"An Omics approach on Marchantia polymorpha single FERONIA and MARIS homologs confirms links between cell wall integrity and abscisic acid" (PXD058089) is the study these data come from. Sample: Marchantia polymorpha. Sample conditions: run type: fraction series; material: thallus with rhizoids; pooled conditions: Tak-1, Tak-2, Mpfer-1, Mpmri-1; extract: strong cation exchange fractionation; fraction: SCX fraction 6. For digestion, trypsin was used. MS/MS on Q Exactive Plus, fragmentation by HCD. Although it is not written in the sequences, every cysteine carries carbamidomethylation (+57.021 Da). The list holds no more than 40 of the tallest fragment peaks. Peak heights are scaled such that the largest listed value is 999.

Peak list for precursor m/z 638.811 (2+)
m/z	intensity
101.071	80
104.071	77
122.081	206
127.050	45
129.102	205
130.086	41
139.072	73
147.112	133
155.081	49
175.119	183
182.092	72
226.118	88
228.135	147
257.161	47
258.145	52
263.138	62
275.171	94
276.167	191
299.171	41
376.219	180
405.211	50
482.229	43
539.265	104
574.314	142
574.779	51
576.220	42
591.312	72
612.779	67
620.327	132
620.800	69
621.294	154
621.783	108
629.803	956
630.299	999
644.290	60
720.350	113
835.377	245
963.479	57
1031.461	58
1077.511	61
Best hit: QANKDESVETR, very strong
Modifications: none | Formula: C50H85N17O22 | Matched intensity: 57% | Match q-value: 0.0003 | Neutral mass: 1275.607 Da
Interpreted peaks: 175.119 y1, 276.167 y2, 405.211 y3, 591.312 y5, 720.350 y6, 835.377 y7, 963.479 y8, 1077.511 y9, 539.265 y9++, 574.779 y10++, 182.092 b2-H2O, 101.071 a1, 629.803 parent-H2O++, 630.299 parent-NH3++